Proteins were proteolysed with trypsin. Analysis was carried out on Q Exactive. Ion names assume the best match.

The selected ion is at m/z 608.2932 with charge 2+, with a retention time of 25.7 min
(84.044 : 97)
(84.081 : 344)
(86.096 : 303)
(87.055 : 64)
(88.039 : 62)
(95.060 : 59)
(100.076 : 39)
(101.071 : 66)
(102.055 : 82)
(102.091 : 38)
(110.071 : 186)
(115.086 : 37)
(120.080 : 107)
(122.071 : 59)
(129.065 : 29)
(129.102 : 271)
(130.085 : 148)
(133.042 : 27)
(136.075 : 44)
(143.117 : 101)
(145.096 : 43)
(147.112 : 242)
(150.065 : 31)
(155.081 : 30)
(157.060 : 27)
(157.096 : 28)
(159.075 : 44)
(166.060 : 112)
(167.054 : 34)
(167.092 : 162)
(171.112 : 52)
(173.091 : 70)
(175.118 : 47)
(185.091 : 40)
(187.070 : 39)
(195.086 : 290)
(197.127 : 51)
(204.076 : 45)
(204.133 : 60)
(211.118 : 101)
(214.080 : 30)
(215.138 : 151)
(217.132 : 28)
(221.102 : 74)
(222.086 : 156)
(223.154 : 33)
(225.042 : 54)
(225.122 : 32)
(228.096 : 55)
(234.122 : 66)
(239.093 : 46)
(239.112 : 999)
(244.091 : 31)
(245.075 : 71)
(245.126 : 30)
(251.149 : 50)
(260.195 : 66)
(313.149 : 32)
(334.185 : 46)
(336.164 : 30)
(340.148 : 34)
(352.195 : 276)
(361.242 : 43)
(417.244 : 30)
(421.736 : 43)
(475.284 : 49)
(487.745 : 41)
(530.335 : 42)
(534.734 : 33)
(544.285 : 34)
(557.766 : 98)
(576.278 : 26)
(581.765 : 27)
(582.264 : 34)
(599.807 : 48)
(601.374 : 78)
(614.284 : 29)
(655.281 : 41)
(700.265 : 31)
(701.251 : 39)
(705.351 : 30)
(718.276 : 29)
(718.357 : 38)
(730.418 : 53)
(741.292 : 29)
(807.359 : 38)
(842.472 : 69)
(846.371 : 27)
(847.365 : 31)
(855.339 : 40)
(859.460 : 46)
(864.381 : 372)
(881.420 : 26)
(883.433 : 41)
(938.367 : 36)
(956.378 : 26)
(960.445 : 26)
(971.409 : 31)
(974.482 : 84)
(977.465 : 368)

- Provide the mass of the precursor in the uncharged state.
  1214.572 Da = 2 × (m/z − 1.00728).

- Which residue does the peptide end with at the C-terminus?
  K = lysine.

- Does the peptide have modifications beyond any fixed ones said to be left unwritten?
  Yes. Modification entry: carbamidomethylation on C6.

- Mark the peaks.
  239.112 b2; 864.381 y8; 977.465 y9; 84.081 immonium K-NH3; 86.096 immonium L/I; 352.195 b3; 129.102 y1-H2O; 147.112 y1; 110.071 immonium H; 215.138 internal-TL; 130.085 y1-NH3; 143.117 internal-LG-CO; 211.118 a2; 557.766 y10(2+); 221.102 b2-H2O; 260.195 y2; 87.055 immonium N; 88.039 immonium D; 171.112 internal-LG; 197.127 internal-TL-H2O; 251.149 internal-HL; 475.284 y4; 334.185 b3-H2O; 361.242 y3; 855.339 b8; 807.359 y7; 938.367 b9-H2O; 223.154 internal-HL-CO; 741.292 b7; 846.371 y8-H2O; 133.042 immonium C(cam); 956.378 b9; 960.445 y9-NH3

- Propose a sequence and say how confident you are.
  THLGGC(cam)DNTLK - confident

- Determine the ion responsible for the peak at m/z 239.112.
  m/z 239.112 is assigned as b2, that is, the first 2 residues (TH), charge 1+.

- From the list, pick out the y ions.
  y1, y2, y3, y4, y7, y8, y9 and y10.